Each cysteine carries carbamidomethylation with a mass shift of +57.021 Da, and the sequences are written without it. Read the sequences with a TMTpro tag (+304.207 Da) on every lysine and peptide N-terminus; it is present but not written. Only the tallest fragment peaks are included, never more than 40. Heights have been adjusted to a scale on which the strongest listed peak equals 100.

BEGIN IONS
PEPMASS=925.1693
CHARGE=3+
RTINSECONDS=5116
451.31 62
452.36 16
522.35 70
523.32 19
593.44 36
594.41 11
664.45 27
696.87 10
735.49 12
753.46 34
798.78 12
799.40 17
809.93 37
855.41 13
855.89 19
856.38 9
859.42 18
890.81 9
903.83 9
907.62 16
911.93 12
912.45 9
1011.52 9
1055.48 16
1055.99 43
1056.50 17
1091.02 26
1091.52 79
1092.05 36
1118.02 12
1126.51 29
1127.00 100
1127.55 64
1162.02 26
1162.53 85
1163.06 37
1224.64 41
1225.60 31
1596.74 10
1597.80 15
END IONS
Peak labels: 451.31 (y1 +K), 522.35 (y2 +A), 593.44 (y3 +A), 664.45 (y4 +A), 735.49 (y5 +A), 1224.64 (b9), 1596.74 (b13), 799.40 (b13²⁺), 855.89 (b14²⁺ +L), 911.93 (b15²⁺ +L), 1055.99 (b18²⁺ +SEA), 1091.52 (b19²⁺ +A), 1127.00 (b20²⁺ +A), 1162.53 (b21²⁺ +A), 452.36 (y1 iso1), 523.32 (y2 iso1), 594.41 (y3 iso1), 1225.60 (b9 iso1)
First choice: SVSDETTTVSDGILLSEAAAAK
Reliability: 0.90
Calculated mass: 2772.4890 Da | Mass error: -1.0 ppm | Share of listed intensity explained: 60% | Backbone bonds with an ion: 9 of 21 | Neutral mass: 2772.486 Da | Stretches of unproven order: S1-V9, S10-I13, S16-E17

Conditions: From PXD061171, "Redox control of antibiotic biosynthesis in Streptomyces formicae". Sample species: Streptomyces formicae. The sample: material: whole-cell biomass; medium: SFM agar; time: 5 days growth. Cleaved with trypsin. The fragmentation method was CID, and the measurements were made on Orbitrap Eclipse. Fragment masses are of low resolution, good to about 0.5 m/z.